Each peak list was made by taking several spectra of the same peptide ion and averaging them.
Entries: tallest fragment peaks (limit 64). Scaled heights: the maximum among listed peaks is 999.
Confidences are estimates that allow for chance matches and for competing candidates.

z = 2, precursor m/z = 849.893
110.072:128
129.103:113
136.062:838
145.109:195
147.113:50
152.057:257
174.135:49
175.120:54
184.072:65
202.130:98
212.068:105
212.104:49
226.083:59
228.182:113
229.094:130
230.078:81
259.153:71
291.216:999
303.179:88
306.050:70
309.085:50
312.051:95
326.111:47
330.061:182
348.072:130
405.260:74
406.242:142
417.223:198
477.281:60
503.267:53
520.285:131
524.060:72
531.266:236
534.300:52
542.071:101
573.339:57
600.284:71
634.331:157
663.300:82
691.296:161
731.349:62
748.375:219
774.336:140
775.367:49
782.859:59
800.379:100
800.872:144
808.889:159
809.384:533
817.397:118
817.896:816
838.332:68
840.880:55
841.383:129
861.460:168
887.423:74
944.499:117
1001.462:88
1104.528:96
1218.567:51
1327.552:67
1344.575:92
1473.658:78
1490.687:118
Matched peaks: y1 at 291.216; y2 at 406.242; y3 at 520.285; y4 at 634.331; y5 at 748.375; y6 at 861.460; b1 at 202.130; b2 at 303.179; b3 at 417.223; b4 at 531.266; b5 at 691.296; b6 at 838.332; y5-NH3 at 731.349; y7-CH4SO at 944.499; y8-CH4SO at 1104.528; y9-CH4SO at 1218.567; b6-CH4SO at 774.336; b7-CH4SO at 887.423; b8-CH4SO at 1001.462; b11-CH4SO at 1344.575; a1 at 174.135; a4 at 503.267; a5 at 663.300; parent-CH4SO 2+ at 817.896; parent-NH3 2+ at 841.383; tag ion at 145.109
Best candidate: (+144.10)-GTNNC(+57.02)M(+15.99)LNNNDK(+144.10), 99%
Chemical formula: C60[13C]6H111N21[15N]2O25S2
Share of listed intensity explained: 50%
Residues whose order the peaks leave open: none

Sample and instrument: Sample origin: Plasmodium falciparum. MS/MS fragmentation: HCD.